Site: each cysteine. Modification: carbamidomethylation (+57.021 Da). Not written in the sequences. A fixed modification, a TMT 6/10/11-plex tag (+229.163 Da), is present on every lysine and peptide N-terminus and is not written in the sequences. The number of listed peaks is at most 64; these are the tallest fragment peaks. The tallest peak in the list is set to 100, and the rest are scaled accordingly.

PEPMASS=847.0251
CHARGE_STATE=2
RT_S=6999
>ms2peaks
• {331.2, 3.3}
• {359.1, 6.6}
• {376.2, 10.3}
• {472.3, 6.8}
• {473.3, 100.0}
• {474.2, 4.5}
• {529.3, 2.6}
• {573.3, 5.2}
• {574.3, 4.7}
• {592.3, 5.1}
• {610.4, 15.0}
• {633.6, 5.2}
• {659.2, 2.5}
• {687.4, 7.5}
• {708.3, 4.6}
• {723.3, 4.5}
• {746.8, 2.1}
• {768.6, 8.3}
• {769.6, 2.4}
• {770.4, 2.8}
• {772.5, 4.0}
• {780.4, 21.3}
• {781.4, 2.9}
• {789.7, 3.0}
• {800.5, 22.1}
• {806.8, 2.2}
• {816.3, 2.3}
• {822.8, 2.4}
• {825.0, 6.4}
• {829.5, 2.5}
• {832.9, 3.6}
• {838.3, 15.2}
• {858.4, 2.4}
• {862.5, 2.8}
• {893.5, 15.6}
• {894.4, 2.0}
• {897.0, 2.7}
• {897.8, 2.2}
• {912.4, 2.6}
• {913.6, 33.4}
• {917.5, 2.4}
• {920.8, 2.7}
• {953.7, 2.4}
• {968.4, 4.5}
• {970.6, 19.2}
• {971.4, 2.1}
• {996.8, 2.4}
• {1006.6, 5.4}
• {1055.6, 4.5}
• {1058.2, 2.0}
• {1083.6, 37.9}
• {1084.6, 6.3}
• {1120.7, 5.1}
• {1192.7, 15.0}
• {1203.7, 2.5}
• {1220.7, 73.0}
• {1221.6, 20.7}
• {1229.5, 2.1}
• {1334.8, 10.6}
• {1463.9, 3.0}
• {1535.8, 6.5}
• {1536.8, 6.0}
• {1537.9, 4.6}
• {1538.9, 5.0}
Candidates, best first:
#1 ELTNLLGLHPK 0.99
Chemical formula: C72[13C]8H135N17[15N]2O20
Precursor mass error: +1.0 ppm
Bond coverage: 10 of 10
Protein: Utrophin (UTRN, P46939)
Species: Homo sapiens
Order not fixed by the main ion series: none
Peak labels:
473.3: y2
1220.7: b9
1083.6: b8
913.6: b6
800.5: b5
780.4: y5
970.6: b7
893.5: y6
838.3: precursor-H2O++
610.4: y3
1192.7: a9
1334.8: y10
376.2: y1
687.4: b4
472.3: b2
359.1: b1
1084.6: b8 isotope
1006.6: y7
573.3: b3
1120.7: y8
592.3: y3-H2O
1055.6: a8
723.3: y4
474.2: y2 isotope
772.5: a5
331.2: a1
781.4: y5 isotope
971.4: b7 isotope
894.4: y6 isotope

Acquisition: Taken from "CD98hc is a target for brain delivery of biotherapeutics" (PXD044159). The biological material was derived from Homo sapiens. Protease used: trypsin. MS/MS on Orbitrap Fusion, fragmentation by CID. The fragment scans are low resolution (about ±0.5 m/z).